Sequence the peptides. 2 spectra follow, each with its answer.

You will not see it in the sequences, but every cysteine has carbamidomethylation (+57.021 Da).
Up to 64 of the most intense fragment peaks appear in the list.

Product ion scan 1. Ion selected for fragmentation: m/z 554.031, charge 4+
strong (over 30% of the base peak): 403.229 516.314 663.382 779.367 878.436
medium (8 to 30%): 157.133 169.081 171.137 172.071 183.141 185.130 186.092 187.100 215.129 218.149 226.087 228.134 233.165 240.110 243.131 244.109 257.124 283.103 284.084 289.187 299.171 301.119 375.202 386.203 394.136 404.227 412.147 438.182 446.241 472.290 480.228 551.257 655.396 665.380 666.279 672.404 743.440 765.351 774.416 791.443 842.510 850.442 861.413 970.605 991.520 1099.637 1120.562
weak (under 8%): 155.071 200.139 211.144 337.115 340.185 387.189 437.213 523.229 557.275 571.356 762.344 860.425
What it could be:
1. LGEHNIDVLEGGEQFIDAEK (prob. 0.90)
Explained intensity: 22%
Backbone bonds with an ion: 6 of 19
Peak labels: 878.436 is b8, 779.367 is b7, 991.520 is b9, 551.257 is b5, 850.442 is a8, 1120.562 is b10, 861.413 is b8-NH3, 437.213 is b4, 762.344 is b7-NH3, 860.425 is b8-H2O

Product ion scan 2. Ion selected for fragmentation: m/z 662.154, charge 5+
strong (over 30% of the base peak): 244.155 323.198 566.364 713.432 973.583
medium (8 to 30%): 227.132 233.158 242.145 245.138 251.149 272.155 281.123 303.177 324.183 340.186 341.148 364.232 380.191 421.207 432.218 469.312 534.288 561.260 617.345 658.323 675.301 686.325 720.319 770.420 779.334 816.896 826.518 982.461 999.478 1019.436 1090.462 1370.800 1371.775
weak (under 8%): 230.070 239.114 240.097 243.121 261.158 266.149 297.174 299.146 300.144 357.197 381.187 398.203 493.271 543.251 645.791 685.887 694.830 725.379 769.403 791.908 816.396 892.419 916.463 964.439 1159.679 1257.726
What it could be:
1. TVAPSTCSKPTCPPPELLGGPSVFIFPPKPK (prob. 0.90)
Explained intensity: 32%
Backbone bonds with an ion: 8 of 30
Peak labels: 566.364 is y5, 713.432 is y6, 973.583 is y8, 826.518 is y7, 421.207 is int. PPPE, 469.312 is y4, 340.186 is int. PEL, 534.288 is int. PPPEL, 685.887 is y13(2+), 1159.679 is y10, 645.791 is b12(2+)
Probably co-isolated: ADNKFNKEQQNAFYEILHLPNLNEEQR (5+, m/z 661.33): 303.177 is y2, 432.218 is y3, 561.260 is y4, 675.301 is y5, 999.478 is y8

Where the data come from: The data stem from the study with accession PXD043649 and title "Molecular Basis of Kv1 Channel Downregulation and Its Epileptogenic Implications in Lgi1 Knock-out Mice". Source organism: Mus musculus. The sample: extract: anti-Kv1.2 immunoprecipitate (CHAPS-solubilised). Digestion: trypsin. Mass spectrometer: Q Exactive.